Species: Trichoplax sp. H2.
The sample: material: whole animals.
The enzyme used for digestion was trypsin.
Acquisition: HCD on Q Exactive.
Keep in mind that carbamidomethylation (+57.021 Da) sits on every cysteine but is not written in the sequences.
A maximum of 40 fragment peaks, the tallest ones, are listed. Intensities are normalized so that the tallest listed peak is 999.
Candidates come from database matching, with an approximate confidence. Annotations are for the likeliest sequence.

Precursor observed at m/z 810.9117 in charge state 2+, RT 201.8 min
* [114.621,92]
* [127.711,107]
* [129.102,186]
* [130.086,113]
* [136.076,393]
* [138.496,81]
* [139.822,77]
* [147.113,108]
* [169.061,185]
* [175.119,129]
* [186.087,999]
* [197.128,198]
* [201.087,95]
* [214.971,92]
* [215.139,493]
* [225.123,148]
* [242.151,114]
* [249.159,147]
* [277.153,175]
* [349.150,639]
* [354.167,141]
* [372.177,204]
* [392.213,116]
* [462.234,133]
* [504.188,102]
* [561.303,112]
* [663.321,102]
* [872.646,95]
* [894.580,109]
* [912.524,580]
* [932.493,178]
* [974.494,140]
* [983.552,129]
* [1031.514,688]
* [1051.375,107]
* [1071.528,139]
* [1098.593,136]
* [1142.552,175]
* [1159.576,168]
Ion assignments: y(1)+ +K at 147.113; y(9)+ at 974.494; y(10)+ +G at 1031.514; y(11)+ +Q at 1159.576; b(2)+ +GQ at 186.087; b(3)+ +Y at 349.150; b(4)+ +L at 462.234; y(1)-H2O+ at 129.102; y(1)-NH3+ at 130.086; b(2)-NH3+ at 169.061; LT-H2O internal at 197.128; EA internal at 201.087; LT internal at 215.139; LQ internal at 242.151; YL-CO internal at 249.159; YL internal at 277.153; Imm-Y at 136.076
Peptide call: GQYLQGPLTAMEANK
Match probability: 90%
Modified residues: none
Monoisotopic mass: 1619.7977 Da
Mass error: +6.8 ppm
Backbone bonds with an ion: 6 of 14
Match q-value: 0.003
Protein match: Glycerol-3-phosphate dehydrogenase [NAD(+)] (TRIADDRAFT_38307, B3S8R2)